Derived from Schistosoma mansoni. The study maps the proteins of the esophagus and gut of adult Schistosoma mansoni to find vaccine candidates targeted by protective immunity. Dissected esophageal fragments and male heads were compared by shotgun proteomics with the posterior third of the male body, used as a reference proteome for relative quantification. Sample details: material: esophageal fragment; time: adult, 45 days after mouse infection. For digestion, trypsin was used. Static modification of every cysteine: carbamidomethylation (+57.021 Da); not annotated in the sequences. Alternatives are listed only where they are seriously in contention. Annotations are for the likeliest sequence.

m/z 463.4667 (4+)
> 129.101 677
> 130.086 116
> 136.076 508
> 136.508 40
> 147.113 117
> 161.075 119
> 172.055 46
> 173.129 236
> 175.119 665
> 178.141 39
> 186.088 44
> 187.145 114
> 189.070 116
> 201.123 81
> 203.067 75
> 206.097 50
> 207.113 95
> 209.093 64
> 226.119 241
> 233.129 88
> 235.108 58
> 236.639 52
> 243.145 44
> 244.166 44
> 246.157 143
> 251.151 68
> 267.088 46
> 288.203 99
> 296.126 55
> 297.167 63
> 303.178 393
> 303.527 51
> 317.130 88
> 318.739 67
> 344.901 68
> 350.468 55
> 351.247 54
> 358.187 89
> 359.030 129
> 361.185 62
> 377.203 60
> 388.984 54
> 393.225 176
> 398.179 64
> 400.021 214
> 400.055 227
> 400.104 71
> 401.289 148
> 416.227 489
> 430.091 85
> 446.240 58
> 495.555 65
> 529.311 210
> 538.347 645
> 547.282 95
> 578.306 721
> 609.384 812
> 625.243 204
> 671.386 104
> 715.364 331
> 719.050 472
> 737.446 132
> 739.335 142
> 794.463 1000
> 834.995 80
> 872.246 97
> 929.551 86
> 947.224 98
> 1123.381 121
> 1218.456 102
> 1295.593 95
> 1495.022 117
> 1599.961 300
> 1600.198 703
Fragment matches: 175.119 = y1 +R; 393.225 = y3 +AF; 578.306 = y5 +NA; 715.364 = y6 +H; 358.187 = y6 2+; 201.123 = b2 +LS; 173.129 = a2
Proposed peptides:
1. LSDNKDFNSDHNAAFR (probable)
Calculated monoisotopic mass: 1849.8343 Da
Precursor error: +1.8 ppm
Intensity explained: 17%
Backbone bonds with an ion: 5 of 15
Stretches of unproven order: L1-S2, D3-D10, N12-A13, A14-F15
Probably mixed in: MGQAHLLR [z=2] - 189.070 = b2; 288.203 = y2; 317.130 = b3; 401.289 = y3; 538.347 = y4; 609.384 = y5; 737.446 = y6; 794.463 = y7